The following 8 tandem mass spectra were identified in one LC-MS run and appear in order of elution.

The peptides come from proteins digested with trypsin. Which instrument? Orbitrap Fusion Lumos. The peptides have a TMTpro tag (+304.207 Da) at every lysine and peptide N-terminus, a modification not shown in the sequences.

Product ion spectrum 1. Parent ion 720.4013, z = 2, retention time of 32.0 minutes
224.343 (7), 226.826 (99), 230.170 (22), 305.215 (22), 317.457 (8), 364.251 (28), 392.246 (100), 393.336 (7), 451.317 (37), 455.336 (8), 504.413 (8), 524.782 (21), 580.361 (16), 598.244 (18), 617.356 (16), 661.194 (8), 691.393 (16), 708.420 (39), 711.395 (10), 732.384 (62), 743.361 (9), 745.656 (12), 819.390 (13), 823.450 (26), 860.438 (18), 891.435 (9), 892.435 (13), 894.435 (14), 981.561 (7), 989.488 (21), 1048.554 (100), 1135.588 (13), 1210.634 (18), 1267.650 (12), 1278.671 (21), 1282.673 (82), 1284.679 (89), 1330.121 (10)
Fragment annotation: y1 451.317; y2 580.361; y3 708.420; y4 823.450; y6 1048.554; y6^2+ 524.782; b1 392.246; b3 617.356; b4 732.384; b5 860.438; b6 989.488; y3-NH3 691.393; a1 364.251; p-H2O^2+ 711.395; int(PQDQE) 598.244; whole tag 305.215
Top candidate: SPQDQEK
Match confidence: secure, 99%
Chemical formula: C49[13C]14H104N12[15N]4O21
Explained intensity: 53%
Backbone bonds with an ion: 5 of 6
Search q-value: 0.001

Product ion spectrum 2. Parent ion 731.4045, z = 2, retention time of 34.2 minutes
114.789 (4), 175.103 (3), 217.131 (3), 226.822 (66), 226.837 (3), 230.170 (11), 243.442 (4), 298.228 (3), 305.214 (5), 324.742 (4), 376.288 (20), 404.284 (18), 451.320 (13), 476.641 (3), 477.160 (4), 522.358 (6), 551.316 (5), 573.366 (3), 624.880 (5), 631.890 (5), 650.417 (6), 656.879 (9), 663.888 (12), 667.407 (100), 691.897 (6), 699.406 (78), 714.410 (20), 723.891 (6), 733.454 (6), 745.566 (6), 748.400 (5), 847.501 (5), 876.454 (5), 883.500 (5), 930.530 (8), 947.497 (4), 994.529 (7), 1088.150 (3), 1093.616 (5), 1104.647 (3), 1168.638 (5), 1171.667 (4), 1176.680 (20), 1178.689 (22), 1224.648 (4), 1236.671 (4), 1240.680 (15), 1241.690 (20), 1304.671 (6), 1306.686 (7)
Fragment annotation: y1 451.320; y2 522.358; y3 650.417; b1 404.284; b2 551.316; y4-CH4SO 733.454; y5-CH4SO 847.501; y6-CH4SO 994.529; b4-CH4SO 748.400; b5-CH4SO 876.454; b6-CH4SO 947.497; a1 376.288; p-CH4SO^2+ 699.406; whole tag 305.214
Top candidate: VM(ox)NM(ox)QAK
Match confidence: probable, 90%
Chemical formula: C49[13C]14H110N12[15N]4O18S2
Explained intensity: 31%
Backbone bonds with an ion: 5 of 6
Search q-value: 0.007

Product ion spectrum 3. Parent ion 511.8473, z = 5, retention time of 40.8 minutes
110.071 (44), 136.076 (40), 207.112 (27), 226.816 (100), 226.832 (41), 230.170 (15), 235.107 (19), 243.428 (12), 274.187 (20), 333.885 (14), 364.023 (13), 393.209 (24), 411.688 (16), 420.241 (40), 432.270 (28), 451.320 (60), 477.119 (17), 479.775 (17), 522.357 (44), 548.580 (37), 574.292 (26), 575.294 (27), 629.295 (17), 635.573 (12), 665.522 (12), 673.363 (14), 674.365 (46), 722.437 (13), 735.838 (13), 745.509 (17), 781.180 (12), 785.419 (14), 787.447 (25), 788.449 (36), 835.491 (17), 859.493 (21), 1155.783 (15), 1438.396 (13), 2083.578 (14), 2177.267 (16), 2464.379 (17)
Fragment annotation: y1 451.320; y2 522.357; y4 722.437; b1 420.241; b4 785.419; b4^2+ 393.209; b8^2+ 629.295; imm(H) 110.071; imm(Y) 136.076
Top candidate: DHLDYHGDM(ox)EHYEAAK
Match confidence: probable, 90%
Chemical formula: C99[13C]14H165N25[15N]4O36S
Explained intensity: 29%
Backbone bonds with an ion: 6 of 15
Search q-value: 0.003

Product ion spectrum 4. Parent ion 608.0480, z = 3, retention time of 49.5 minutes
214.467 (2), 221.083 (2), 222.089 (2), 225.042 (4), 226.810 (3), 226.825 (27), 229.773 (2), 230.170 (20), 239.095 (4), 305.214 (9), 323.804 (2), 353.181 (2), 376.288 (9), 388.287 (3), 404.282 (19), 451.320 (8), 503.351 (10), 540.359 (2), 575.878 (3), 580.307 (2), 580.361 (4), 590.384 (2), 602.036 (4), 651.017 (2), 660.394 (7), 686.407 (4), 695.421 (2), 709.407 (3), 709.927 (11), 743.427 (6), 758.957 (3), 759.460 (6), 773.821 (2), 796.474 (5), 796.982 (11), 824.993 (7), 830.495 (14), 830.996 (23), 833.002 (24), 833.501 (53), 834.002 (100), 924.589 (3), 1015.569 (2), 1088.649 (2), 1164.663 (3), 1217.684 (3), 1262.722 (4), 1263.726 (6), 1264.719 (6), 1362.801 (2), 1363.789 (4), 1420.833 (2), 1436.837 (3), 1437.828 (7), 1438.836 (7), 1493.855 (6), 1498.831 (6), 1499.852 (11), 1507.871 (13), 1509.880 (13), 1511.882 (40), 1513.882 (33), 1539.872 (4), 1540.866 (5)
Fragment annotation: y1 451.320; y2 580.361; y3 743.427; y6^2+ 660.394; y7^2+ 709.927; b1 404.282; b2 503.351; b3 590.384; b5^2+ 540.359; b7^2+ 686.407; a1 376.288; p-H2O^3+ 602.036; whole tag 305.214
Top candidate: VVSGKYEK
Match confidence: probable, 90%
Chemical formula: C65[13C]21H143N13[15N]6O22
Explained intensity: 15%
Backbone bonds with an ion: 6 of 7
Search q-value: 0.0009

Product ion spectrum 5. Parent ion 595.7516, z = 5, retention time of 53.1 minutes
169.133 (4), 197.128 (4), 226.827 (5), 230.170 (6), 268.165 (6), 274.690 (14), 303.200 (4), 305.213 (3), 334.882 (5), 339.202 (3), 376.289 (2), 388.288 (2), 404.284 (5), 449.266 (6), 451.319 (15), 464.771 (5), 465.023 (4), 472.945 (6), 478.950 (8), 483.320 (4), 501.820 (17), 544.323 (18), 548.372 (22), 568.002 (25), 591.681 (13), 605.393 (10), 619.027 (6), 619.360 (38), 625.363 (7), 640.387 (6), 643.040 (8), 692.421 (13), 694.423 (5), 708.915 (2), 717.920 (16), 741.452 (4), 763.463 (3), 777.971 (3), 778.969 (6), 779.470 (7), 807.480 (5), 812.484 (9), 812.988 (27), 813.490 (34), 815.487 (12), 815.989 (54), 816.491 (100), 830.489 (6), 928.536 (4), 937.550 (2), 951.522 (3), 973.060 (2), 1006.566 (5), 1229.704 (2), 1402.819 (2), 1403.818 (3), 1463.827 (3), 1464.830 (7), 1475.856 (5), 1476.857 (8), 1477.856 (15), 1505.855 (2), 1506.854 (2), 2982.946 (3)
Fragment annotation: y1 451.319; y2 548.372; y2^2+ 274.690; y3 605.393; y3^2+ 303.200; y4 692.421; y5 763.463; b4^2+ 501.820; b4^3+ 334.882; b8^2+ 717.920; b8^3+ 478.950; b10^3+ 544.323; b11^3+ 568.002; b12^3+ 591.681; b13^3+ 625.363; b14^2+ 973.060; y6-H2O 816.491; b8-H2O^2+ 708.915; b13-H2O^2+ 928.536; int(PV-CO) 169.133; int(PV) 197.128; int(APV) 268.165; int(APVA) 339.202; whole tag 305.213
Top candidate: GHAKPYTAPVAATAPVAASGPK
Match confidence: secure, 99%
Chemical formula: C117[13C]21H223N29[15N]6O36
Explained intensity: 49%
Backbone bonds with an ion: 12 of 21
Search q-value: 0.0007

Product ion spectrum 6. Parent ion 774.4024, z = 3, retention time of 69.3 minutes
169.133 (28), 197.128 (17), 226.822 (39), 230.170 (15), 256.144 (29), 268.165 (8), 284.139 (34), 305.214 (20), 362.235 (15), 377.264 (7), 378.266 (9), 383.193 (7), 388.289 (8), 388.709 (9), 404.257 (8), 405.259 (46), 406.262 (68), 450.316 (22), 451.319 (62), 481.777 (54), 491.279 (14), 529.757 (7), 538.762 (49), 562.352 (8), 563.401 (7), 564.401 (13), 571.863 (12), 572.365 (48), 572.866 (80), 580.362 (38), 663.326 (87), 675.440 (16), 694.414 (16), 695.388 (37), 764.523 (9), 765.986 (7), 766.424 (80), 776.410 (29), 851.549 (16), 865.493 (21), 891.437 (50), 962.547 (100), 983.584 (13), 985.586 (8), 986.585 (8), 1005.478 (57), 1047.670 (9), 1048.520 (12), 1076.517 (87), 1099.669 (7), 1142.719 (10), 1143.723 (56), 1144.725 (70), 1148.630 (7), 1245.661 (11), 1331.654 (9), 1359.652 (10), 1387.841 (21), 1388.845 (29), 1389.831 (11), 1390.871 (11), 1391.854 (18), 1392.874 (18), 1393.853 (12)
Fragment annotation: y1 451.319; y2 580.362; y3 695.388; y4 766.424; y5 865.493; y6 962.547; y6^2+ 481.777; y7 1148.630; b1 362.235; b2 491.279; b4 663.326; b5 776.410; b6 891.437; b7 1005.478; b8 1076.517; b10 1359.652; y2-H2O 562.352; a8 1048.520; a10 1331.654; int(PV-CO) 169.133; int(PV) 197.128; int(PW-CO) 256.144; int(PVA) 268.165; int(PW) 284.139; int(PVAD) 383.193; whole tag 305.214
Top candidate: GEGDIDNAPWPVADEK
Match confidence: secure, 99%
Chemical formula: C90[13C]14H159N21[15N]4O34
Explained intensity: 53%
Backbone bonds with an ion: 14 of 15
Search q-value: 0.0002

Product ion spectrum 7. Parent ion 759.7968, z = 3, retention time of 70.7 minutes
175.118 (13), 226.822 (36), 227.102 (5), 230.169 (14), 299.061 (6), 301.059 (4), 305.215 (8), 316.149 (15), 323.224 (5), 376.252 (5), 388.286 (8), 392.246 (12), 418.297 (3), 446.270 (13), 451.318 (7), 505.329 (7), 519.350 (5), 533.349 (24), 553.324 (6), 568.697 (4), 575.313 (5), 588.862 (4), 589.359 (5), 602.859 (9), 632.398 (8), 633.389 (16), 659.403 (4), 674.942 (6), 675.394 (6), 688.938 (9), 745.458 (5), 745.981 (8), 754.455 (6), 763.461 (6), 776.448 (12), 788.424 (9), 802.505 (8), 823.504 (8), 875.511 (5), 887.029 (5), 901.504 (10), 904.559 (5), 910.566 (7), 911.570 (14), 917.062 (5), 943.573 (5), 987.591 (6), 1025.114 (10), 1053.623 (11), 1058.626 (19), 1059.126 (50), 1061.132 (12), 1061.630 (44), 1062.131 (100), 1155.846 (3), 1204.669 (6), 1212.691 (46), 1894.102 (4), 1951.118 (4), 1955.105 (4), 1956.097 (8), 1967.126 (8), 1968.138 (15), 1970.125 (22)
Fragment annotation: y1 175.118; y4 446.270; y5 575.313; y7 788.424; y8 901.504; y11 1212.691; y13^2+ 887.029; y14^2+ 943.573; b1 392.246; b2 505.329; b3 633.389; b4^2+ 533.349; b6^2+ 632.398; b7^2+ 688.938; b9^2+ 802.505; whole tag 305.215
Top candidate: SLQKPTILNVETVAR
Match confidence: secure, 99%
Chemical formula: C89[13C]14H179N23[15N]4O29
Explained intensity: 26%
Backbone bonds with an ion: 11 of 14
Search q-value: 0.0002

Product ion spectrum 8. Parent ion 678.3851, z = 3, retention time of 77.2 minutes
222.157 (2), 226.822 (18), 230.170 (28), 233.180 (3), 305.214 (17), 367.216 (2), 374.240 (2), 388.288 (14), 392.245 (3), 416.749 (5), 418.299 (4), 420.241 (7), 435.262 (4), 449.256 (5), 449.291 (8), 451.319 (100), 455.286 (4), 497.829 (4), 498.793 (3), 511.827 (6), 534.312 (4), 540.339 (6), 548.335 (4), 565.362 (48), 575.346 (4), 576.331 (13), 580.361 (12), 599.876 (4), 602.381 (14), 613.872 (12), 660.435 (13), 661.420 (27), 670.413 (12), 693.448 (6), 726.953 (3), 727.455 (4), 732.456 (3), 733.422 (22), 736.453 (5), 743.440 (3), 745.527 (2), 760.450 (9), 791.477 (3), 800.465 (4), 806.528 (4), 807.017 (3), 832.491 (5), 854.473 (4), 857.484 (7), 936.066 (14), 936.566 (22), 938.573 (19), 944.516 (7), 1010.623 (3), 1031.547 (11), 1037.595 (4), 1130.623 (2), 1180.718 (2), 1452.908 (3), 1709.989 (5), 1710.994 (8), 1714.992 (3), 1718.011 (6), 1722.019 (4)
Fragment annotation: y7 743.440; y8 800.465; y9 857.484; y10 944.516; y11 1031.547; y12 1130.623; b1 392.245; b3 602.381; b4 733.422; b5 832.491; y9-H2O^2+ 420.241; whole tag 305.214
Top candidate: SPLMVAVSSGGTSPVLAR
Match confidence: probable, 90%
Chemical formula: C82[13C]7H154N22[15N]2O27S
Explained intensity: 17%
Backbone bonds with an ion: 10 of 17
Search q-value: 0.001
Likely interfering peptide: DKGIGFLIEK [z=3] - y1 451.319; y2 580.361; y3 693.448; y4 806.528; y6 1010.623; y8 1180.718; b8 1452.908